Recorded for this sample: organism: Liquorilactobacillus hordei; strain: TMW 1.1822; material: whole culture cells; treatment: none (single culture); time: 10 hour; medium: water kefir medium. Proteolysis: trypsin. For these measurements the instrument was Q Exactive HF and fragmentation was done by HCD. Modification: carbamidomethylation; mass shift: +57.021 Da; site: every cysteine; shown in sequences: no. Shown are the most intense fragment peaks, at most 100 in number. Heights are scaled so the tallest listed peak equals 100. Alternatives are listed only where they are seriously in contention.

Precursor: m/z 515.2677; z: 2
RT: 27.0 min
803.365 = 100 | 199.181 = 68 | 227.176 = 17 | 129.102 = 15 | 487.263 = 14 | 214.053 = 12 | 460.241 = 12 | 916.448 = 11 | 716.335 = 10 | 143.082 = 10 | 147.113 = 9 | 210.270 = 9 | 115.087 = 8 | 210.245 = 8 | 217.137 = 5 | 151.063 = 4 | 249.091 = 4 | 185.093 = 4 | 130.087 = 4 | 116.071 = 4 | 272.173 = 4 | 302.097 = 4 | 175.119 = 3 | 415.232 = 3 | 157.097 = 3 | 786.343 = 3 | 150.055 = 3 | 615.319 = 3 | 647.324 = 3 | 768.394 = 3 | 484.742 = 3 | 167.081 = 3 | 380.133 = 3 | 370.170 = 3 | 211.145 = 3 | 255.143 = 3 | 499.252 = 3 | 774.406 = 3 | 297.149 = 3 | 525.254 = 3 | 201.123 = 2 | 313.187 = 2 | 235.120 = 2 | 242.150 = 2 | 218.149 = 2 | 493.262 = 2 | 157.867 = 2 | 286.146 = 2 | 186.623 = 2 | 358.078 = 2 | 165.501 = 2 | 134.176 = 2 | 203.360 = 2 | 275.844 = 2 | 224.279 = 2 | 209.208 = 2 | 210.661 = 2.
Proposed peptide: IISNDNTPR
Estimated confidence: 99%
Chemical formula: C42H72N14O16
Calculated monoisotopic mass: 1028.5251 Da
Intensity explained: 56%
Backbone bonds with an ion: 6 of 8
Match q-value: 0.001
Precursor neutral mass: 1028.521 Da
Order not shown by the fragments: N4-D5, N6-T7
Assignments: 175.119 -> y1, 199.181 -> a2, 201.123 -> internal-IS, 227.176 -> b2, 255.143 -> y2-17, 272.173 -> y2, 487.263 -> y4, 716.335 -> y6, 786.343 -> y7-17, 803.365 -> y7, 916.448 -> y8